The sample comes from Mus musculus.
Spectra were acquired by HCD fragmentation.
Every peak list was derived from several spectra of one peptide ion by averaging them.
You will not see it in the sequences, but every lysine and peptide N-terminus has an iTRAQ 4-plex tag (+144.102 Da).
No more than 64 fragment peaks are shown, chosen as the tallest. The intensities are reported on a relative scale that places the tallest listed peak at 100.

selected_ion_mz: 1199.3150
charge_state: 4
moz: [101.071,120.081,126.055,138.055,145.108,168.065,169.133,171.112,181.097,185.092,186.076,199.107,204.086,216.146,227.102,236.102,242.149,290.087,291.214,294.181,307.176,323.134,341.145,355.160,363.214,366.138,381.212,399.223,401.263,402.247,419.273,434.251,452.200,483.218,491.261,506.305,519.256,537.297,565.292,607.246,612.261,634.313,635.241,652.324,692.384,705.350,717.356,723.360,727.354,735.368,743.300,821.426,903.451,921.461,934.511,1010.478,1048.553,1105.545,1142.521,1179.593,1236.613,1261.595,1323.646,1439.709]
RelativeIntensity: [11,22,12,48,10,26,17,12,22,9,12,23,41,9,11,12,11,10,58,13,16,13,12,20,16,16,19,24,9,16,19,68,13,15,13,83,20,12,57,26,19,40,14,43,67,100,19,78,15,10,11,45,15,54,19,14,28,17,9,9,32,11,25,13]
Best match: AFAMSAPTPSSS[Phospho]PVPTLSPEQQEMLQAFSTQSGMNLEWSQK
Probability correct: 50%
Not ruled out: AFAMSAPTPSSSPVPTLS[Phospho]PEQQEMLQAFSTQSGMNLEWSQK [20%]; AFAMSAPTPSS[Phospho]SPVPTLSPEQQEMLQAFSTQSGMNLEWSQK [10%]; other [20%]
Too few site-determining ions to place the modification firmly.
Fragment ions, assuming the first: imm(Q) (101.071) | imm(F) (120.081) | whole tag (145.108) | int PT-CO (171.112) | int PT-H2O (181.097) | int PS (185.092) | int PT (199.107) | b1+ (216.146) | int PE (227.102) | int LQ (242.149) | y1+ (291.214) | int PVP (294.181) | int PEQ (355.160) | b2+ (363.214) | int PTLS (399.223) | y2-H2O+ (401.263) | y2-NH3+ (402.247) | y2+ (419.273) | b3+ (434.251) | int PEQQ (483.218) | y3+ (506.305) | a4+ (537.297) | b4+ (565.292) | int PEQQE (612.261) | b5-H2O+ (634.313) | int PSSS[Phospho]PV (635.241) | b5+ (652.324) | y4+ (692.384) | b6-H2O+ (705.350) | y11-H2O++ (717.356) | b6+ (723.360) | int PEQQEM (743.300) | y5+ (821.426) | b8-H2O+ (903.451) | b8+ (921.461) | y6+ (934.511) | y7+ (1048.553) | b10+ (1105.545) | y8+ (1179.593) | y9+ (1236.613) | b12-H3PO4+ (1261.595) | y10+ (1323.646)